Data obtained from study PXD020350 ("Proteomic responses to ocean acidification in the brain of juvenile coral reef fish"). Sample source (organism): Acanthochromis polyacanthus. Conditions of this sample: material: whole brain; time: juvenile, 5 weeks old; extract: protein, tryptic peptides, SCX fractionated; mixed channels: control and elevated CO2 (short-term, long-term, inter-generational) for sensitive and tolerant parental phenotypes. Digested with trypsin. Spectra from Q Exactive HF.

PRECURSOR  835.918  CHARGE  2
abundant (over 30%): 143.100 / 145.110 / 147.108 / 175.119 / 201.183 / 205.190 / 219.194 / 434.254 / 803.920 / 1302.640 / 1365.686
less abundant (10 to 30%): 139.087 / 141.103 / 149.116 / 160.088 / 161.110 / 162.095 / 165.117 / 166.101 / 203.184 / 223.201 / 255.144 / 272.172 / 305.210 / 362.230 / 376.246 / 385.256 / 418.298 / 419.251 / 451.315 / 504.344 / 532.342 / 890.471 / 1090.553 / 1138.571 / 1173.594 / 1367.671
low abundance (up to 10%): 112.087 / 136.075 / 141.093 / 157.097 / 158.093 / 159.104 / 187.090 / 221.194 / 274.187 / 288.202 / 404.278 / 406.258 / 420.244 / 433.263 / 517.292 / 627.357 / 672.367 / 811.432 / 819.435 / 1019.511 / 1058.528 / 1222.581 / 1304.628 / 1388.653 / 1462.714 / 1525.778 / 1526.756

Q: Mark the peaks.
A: 112.087 = Imm-R-NH3 | 158.093 = y1-NH3 | 175.119 = y1 | 255.144 = y2-NH3 | 272.172 = y2 | 305.210 = intact tag | 385.256 = y3 | 406.258 = a1 | 434.254 = b1 | 517.292 = b2-CH4SO | 672.367 = y6 | 803.920 = p-CH4SO 2+ | 819.435 = y7 | 890.471 = y8 | 1019.511 = y9 | 1090.553 = y10 | 1173.594 = y11-CH4SO | 1222.581 = b9-CH4SO

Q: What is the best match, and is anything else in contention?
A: (+304.21)-EM(+15.99)AEAFASEIPR
Certainty: 99%
Lower-ranked matches: nothing close

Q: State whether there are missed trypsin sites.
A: The peptide contains none.

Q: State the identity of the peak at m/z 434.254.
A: At m/z 434.254: b1, corresponding to the first residue (E), charge 1+.